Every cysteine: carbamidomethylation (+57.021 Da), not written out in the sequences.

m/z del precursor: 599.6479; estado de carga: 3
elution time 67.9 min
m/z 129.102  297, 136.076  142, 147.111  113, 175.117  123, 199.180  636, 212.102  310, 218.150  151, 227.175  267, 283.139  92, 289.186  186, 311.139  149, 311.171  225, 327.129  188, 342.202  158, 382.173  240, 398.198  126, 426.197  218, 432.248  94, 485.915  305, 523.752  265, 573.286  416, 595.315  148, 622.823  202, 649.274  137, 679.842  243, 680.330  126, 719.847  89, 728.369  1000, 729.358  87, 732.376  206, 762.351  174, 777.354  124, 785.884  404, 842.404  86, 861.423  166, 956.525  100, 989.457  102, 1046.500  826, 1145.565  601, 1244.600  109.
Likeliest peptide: ILDPNVVGQEHYSVAR
Posterior probability: 0.99
Monoisotopic mass: 1795.9217 Da
Cleavages seen: 10 of 15
Protein match: ATP synthase subunit beta (atpD, A0A9E4T4J2)
Stretches of unproven order: G8-Q9, Y12-A15
Ion assignments:
- Imm-Y, 136.076
- y1, 175.117
- a2, 199.180
- internal PN, 212.102
- b2, 227.175
- internal PNV, 311.171
- internal DPN, 327.129
- b3, 342.202
- internal DPNV, 426.197
- y13 3+, 485.915
- y9 2+, 523.752
- y10 2+, 573.286
- y5, 595.315
- y11 2+, 622.823
- y12 2+, 679.842
- y13 2+, 728.369
- y6, 732.376
- y14 2+, 785.884
- y7, 861.423
- y9, 1046.500
- y10, 1145.565

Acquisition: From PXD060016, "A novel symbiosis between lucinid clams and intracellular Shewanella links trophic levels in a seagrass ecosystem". Gill proteins extracted in SDT buffer and digested with trypsin by FASP; 800 ng of peptides separated on a 75 cm C18 column with a 140 min gradient; Q Exactive HF data-dependent top-15 HCD acquisition. Recorded for this sample: organism: Loripes orbiculatus with symbionts (Candidatus Thiodiazotropha taylori, Shewanella sp.); material: gill tissue; setting: intertidal seagrass sediment. Proteolysis was carried out with trypsin. Mass spectrometer: Q Exactive HF. Fragmentation method: HCD.